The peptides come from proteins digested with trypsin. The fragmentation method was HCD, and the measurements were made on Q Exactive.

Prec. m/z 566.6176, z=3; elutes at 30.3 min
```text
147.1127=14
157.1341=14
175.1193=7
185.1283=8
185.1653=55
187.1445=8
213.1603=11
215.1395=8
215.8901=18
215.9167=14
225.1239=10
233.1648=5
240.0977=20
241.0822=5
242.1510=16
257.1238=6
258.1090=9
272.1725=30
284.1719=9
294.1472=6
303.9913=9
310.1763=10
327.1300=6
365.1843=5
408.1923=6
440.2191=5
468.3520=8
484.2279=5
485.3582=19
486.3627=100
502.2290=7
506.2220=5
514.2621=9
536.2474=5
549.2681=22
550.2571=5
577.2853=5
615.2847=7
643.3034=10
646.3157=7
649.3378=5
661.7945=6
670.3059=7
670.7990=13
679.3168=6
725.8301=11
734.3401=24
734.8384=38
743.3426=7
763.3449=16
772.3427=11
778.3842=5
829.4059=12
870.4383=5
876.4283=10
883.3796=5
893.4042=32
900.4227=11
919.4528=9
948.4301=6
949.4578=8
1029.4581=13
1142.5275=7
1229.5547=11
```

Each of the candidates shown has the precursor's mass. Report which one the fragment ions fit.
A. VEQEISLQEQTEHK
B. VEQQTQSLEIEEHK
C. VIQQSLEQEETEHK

Answer: C

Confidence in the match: 99%
Peak labels: y1 = 147.1127, y2 = 284.1719, y4 = 514.2621, y5 = 643.3034, y6 = 772.3427, y7 = 900.4227, y8 = 1029.4581, y9 = 1142.5275, y10 = 1229.5547, y10²⁺ = 615.2847, y11²⁺ = 679.3168, y12²⁺ = 743.3426, b2 = 213.1603, y7-NH3 = 883.3796, y8-H2O²⁺ = 506.2220, y11-H2O²⁺ = 670.3059, y11-NH3²⁺ = 670.7990, y12-H2O²⁺ = 734.3401, y12-NH3²⁺ = 734.8384, a2 = 185.1653